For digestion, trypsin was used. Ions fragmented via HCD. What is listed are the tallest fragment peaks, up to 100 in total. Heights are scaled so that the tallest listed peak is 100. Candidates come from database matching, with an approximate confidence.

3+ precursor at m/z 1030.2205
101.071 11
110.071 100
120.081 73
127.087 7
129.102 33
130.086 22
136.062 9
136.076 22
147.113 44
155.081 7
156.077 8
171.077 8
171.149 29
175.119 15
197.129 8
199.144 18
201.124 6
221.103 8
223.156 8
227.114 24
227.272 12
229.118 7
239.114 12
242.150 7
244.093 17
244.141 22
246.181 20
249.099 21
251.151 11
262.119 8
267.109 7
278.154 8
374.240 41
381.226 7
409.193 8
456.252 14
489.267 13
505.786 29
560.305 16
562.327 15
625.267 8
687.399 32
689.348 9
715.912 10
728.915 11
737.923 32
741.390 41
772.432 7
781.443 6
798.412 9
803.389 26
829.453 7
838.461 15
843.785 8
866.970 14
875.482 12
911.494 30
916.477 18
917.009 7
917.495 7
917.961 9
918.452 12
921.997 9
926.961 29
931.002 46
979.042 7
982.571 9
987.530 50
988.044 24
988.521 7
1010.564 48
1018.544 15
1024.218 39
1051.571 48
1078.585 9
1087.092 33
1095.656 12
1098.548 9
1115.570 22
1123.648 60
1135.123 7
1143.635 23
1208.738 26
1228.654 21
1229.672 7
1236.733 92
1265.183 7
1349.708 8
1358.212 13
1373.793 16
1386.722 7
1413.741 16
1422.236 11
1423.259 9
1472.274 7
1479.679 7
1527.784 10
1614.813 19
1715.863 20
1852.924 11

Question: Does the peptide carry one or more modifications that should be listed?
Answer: No, nothing to report.

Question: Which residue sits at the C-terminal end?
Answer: K (lysine).

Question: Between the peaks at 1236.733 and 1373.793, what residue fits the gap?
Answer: gap=137.060; residue=histidine (H); residue mass=137.059

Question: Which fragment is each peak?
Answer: 101.071 is imm Q, 110.071 is imm H, 129.102 is y1-H2O, 130.086 is y1-NH3, 147.113 is y1, 171.149 is VV-CO internal, 197.129 is PV internal, 199.144 is VV internal, 221.103 is HT-H2O internal, 223.156 is IH-CO internal, 227.114 is b2-NH3, 239.114 is HT internal, 242.150 is QL internal, 244.093 is NE internal, 244.141 is b2, 246.181 is y2, 251.151 is IH internal, 374.240 is y4, 456.252 is b9²⁺, 489.267 is y5, 505.786 is b10²⁺, 560.305 is y6, 562.327 is b11²⁺, 687.399 is b13²⁺, 689.348 is y7, 728.915 is b14-H2O²⁺, 737.923 is b14²⁺, 741.390 is b7, 772.432 is b15-H2O²⁺, 781.443 is b15²⁺, 798.412 is b8, 803.389 is y8, 829.453 is b16-H2O²⁺, 838.461 is b16²⁺, 866.970 is b17²⁺, 911.494 is b9, 916.477 is y9, 917.961 is y18-H2O²⁺, 918.452 is y18-NH3²⁺, 921.997 is b18-H2O²⁺, 926.961 is y18²⁺, 931.002 is b18²⁺, 982.571 is a10, 1010.564 is b10, 1024.218 is precursor-H2O³⁺, 1051.571 is b20²⁺, 1078.585 is b21-NH3²⁺, 1087.092 is b21²⁺, 1095.656 is a11, 1098.548 is y11-NH3, 1115.570 is y11, 1123.648 is b11, 1135.123 is b22-NH3²⁺, 1143.635 is b22²⁺, 1208.738 is a12, 1228.654 is y12, 1236.733 is b12, 1265.183 is b24²⁺, 1358.212 is b26²⁺, 1373.793 is b13, 1386.722 is b27²⁺, 1413.741 is y14, 1422.236 is b28²⁺, 1423.259 is y28²⁺, 1527.784 is y15, 1614.813 is y16, 1715.863 is y17, 1852.924 is y18

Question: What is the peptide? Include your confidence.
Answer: SRPVVSDGLVLIHTSNGQLQALNEADGAVK 99%